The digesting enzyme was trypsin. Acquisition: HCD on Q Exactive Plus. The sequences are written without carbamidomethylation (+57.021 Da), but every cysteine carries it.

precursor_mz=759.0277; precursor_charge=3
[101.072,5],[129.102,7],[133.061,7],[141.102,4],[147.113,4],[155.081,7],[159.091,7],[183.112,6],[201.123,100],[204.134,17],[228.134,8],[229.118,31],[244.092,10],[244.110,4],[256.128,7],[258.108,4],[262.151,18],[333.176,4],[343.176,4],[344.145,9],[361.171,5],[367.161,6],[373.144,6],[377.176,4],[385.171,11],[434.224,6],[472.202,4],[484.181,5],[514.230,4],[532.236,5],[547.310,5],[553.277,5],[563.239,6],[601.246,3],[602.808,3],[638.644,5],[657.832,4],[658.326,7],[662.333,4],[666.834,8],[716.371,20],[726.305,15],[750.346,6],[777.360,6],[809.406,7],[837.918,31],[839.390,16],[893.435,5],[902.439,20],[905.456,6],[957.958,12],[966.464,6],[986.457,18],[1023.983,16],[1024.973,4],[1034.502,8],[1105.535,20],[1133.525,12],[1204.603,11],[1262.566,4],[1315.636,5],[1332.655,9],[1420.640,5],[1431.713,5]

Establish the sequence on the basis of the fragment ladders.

The precursor sits at m/z 759.0277 with charge 3+, so the neutral mass is 2274.061 Da.

From the C-terminus, the y series, with water plus one proton (19.018) as its origin:
y1 147.113: +128.095 = K
y2 204.134: +57.021 = G
y3 333.176: +129.042 = E
y4 434.224: +101.048 = T
y5 547.310: +113.086 = L/I
y6 662.333: +115.023 = D
y7 777.360: +115.027 = D
y8 905.456: +128.096 = K
y9 1034.502: +129.046 = E
y10 1105.535: +71.033 = A
y11 1204.603: +99.068 = V
y12 1332.655: +128.052 = Q
The last y ion falls 942.41 short of MH+, which corresponds to a gap (residues unknown)

b ions read from the N-terminal end; the starting point is a proton (1.007):
b2 229.118: +228.111 = a gap consistent with D + L/I, or E + V, or M + P
b3 344.145: +115.027 = D
b4 472.202: +128.057 = Q
b5 601.246: +129.044 = E

Given the precursor mass, the b ion at 601.246 and the y ion at 1332.655 break bonds that are 342.17 apart: a gap consistent with R + W

Sequence with mass gaps: (228.111 Da)DQE(342.17 Da)QVAEKDDLTEGK. Leu and Ile weigh the same, so both are written L.

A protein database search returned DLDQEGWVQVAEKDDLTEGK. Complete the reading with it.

228.111 Da is DL, whose residues add up to 228.111.
342.17 Da is GWV, whose residues add up to 342.169.
Total: 2274.065 Da calculated, 2274.061 Da from the precursor.

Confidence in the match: 99%
Identified fragments: a2 201.123 | b2 229.118 | y15(2+) 837.918 | y16(2+) 902.439 | y13(2+) 716.371 | y10 1105.535 | y2 204.134 | y18(2+) 1023.983 | y17-NH3(2+) 957.958 | y11 1204.603 | internal DQ 244.092 | b3 344.145 | y12 1332.655 | y12(2+) 666.834 | internal VQ 228.134 | y9 1034.502 | y12-NH3(2+) 658.326 | y1-H2O 129.102 | W immonium 159.091 | y14(2+) 809.406 | y17(2+) 966.464 | y7 777.360 | y4 434.224 | y8 905.456 | y5 547.310 | y16-H2O(2+) 893.435 | Q immonium 101.072 | y12-NH3 1315.636 | y10(2+) 553.277 | y3 333.176 | y12-H2O(2+) 657.832 | internal QE 258.108 | b4 472.202 | internal GWV 343.176 | y1 147.113 | y6 662.333 | y11(2+) 602.808 | b5 601.246